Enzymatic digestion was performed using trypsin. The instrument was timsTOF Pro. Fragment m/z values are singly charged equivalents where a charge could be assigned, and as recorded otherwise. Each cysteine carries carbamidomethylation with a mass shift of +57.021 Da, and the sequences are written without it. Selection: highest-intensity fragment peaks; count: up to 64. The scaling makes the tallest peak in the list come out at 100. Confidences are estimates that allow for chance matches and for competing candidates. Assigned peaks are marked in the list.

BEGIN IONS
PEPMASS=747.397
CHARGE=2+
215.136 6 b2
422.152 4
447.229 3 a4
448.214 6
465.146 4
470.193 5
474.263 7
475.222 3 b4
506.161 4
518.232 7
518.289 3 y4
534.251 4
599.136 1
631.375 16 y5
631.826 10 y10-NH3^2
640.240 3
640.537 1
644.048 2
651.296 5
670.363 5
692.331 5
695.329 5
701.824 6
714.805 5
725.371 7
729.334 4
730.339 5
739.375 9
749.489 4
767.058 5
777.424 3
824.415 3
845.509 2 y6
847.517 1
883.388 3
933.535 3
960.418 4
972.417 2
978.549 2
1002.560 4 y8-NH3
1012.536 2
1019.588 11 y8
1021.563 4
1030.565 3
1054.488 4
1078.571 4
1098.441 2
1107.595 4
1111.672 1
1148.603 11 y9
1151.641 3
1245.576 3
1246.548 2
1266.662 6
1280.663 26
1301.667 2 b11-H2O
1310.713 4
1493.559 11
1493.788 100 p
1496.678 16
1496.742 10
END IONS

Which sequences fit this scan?
TLMESSK[hydroxyisobutyryl]LETIR
Confidence in the match: fairly high